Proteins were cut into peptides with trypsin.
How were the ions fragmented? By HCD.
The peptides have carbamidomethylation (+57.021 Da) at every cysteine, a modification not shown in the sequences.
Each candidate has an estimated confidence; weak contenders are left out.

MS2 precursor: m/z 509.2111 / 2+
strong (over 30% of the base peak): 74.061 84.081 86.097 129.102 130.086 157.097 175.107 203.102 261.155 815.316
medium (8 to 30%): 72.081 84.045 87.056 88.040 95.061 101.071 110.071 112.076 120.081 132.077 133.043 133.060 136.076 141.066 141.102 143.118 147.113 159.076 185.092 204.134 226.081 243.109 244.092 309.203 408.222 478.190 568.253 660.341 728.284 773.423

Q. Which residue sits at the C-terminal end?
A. Lysine, written K.

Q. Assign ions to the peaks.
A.
mz,ion
147.11,y1 +K
204.13,y2 +G
261.16,y3 +G
408.22,y4 +F
568.25,y5 +C
728.28,y6 +C
815.32,y7 +S
203.10,b2 +TT
129.10,y1-H2O
130.09,y1-NH3
185.09,b2-H2O
74.06,a1
175.11,a2
84.08,imm K-NH3
120.08,imm F
133.04,imm C(cam)

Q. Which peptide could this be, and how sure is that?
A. TTSCCFGGK, high, 99%

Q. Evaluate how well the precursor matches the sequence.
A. Referenced to the computed m/z of 509.2101, the error is +2.1 ppm.